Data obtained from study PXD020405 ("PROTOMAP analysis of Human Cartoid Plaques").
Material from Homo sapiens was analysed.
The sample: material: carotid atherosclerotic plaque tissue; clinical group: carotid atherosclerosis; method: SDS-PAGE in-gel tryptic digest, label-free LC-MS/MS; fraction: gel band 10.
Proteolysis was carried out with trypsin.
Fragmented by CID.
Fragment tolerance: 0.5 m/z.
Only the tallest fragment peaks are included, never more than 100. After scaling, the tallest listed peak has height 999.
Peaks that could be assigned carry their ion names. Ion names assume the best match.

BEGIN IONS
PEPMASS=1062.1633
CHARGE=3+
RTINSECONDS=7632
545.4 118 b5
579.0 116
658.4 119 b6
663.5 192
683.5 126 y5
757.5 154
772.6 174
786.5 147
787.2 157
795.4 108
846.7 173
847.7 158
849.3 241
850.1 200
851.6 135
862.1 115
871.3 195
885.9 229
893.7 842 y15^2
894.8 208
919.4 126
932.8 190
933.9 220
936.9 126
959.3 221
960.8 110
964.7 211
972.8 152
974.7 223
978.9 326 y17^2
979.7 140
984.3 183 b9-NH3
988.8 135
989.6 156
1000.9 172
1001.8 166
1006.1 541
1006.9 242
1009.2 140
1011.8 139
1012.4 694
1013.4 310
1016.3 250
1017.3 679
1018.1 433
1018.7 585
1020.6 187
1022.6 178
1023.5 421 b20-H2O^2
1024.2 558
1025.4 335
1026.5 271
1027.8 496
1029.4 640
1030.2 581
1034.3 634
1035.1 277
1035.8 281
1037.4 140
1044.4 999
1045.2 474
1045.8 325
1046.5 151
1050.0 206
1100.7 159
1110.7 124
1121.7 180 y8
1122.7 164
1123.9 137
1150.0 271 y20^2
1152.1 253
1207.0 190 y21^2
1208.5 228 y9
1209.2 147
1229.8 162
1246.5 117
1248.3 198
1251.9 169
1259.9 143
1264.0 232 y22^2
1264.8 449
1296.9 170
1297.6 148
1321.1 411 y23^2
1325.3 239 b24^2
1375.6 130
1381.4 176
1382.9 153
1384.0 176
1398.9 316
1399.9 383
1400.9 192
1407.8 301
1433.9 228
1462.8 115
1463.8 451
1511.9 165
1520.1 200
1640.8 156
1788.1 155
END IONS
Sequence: NSVDELNNN[+0.9840]VEAVSQTSSSSFQYM[+15.9949]YLLK, weak, 45%; or NSVDELNN[+0.9840]NVEAVSQTSSSSFQYM[+15.9949]YLLK, very weak, 25%; or NSVDELN[+0.9840]NNVEAVSQTSSSSFQYM[+15.9949]YLLK, very weak, 10%; or NSVDELNNNVEAVSQ[+0.9840]TSSSSFQYM[+15.9949]YLLK, very weak, 5%
Positional isomers that this scan does not fully resolve.